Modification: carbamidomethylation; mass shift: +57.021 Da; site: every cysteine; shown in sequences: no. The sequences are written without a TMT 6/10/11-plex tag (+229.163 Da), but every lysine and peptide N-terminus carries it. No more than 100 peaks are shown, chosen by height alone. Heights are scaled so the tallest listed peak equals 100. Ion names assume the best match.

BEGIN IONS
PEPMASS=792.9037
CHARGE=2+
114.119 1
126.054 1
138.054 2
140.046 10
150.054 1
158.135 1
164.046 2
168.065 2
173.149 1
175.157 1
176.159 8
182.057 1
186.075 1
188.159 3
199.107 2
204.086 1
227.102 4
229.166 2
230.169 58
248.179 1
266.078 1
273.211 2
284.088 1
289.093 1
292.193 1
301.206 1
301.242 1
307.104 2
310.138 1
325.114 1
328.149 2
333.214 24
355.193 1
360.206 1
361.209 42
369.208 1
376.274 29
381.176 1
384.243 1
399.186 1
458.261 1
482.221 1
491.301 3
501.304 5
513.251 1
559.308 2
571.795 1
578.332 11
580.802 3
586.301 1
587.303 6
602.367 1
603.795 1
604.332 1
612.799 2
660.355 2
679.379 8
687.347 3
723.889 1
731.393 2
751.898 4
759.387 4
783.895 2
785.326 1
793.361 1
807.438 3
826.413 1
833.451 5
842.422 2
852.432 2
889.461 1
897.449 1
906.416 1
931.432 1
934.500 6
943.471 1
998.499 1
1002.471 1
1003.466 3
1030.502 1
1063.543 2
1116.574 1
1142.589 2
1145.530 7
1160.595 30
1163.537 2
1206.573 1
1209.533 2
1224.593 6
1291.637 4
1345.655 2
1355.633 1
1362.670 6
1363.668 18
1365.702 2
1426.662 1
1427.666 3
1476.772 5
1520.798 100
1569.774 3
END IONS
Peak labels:
ion	m/z
y1 +K	376.274
y2 +D	491.301
y3 +S	578.332
y4 +T	679.379
y5 +M[+15.9949]	826.413
y6 +A	897.449
y7 +T	998.499
y9 +PE	1224.593
y9 2+	612.799
b1 +M	361.209
b2 +P	458.261
b3 +E	587.303
b5 +TA	759.387
b6 +M[+15.9949]	906.416
b9 +TSD	1209.533
y6-CH4SO	833.451
y7-CH4SO	934.500
y8-CH4SO	1063.543
y9-CH4SO	1160.595
y9-H2O	1206.573
y9-CH4SO 2+	580.802
y9-H2O 2+	603.795
b6-CH4SO	842.422
b7-CH4SO	943.471
b8-CH4SO	1030.502
b9-CH4SO	1145.530
a1	333.214
a3	559.308
a5	731.393
prec-H2O 2+	783.895
internal PET-H2O	310.138
internal PET	328.149
internal PETA	399.186
tag ion	230.169
Putative peptide: MPETAM[+15.9949]TSDK, 0.99
Modifications: oxidation on M6; Formula: C60[13C]8H115N13[15N]2O23S2; Theoretical neutral mass: 1583.7941 Da; Backbone bonds with an ion: 9 of 9; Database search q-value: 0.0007; From protein: Perl (perl, A0A0F6QLW1); Position in protein: 1576-1585; Taxon: Nematostella vectensis

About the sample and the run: The sample derives from Nematostella vectensis. Recorded for this sample: material: decellularized mesoglea (extracellular matrix). enzyme=trypsin. Mass spectrometer used: Q Exactive.